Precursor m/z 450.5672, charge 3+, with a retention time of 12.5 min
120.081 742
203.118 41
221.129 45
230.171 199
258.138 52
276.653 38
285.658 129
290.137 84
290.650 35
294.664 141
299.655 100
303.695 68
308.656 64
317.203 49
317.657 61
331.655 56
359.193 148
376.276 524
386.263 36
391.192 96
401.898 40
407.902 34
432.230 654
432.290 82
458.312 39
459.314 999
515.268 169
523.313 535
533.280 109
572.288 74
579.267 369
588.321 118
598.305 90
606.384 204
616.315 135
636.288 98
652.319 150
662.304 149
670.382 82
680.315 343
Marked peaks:
- imm. F, 120.081
- cleaved tag, 230.171
- b1+, 317.203
- y1+, 376.276
- b2+, 432.230
- y2-CH4SO+, 459.314
- b3-CH4SO+, 515.268
- y2+, 523.313
- b3+, 579.267
- y3-CH4SO+, 606.384
- b4-CH4SO+, 616.315
- a4+, 652.319
- b4-H2O+, 662.304
- y3+, 670.382
- b4+, 680.315
Peptide: [+229.1629]-SDM[+15.9949]TFM[+15.9949]K[+229.1629]
Conf.: near certain
Modifications: a TMT 6/10/11-plex tag on the N-terminus, oxidation on M3, oxidation on M6 and a TMT 6/10/11-plex tag on K7
Error: +1.9 ppm
Bonds covered: 6 of 6
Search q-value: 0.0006
Protein: FAS1 domain-containing protein (CHLRE_09g394200v5, A0A2K3DDA0)
Residues: 36-42
Taxon: Chlamydomonas reinhardtii
Observed mass: 1348.680 Da

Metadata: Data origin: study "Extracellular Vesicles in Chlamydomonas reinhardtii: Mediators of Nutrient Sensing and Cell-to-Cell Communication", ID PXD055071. The sample is from Chlamydomonas reinhardtii. The sample: material: extracellular vesicles from culture medium. The proteins were cleaved with trypsin. Measured on Orbitrap Fusion (HCD).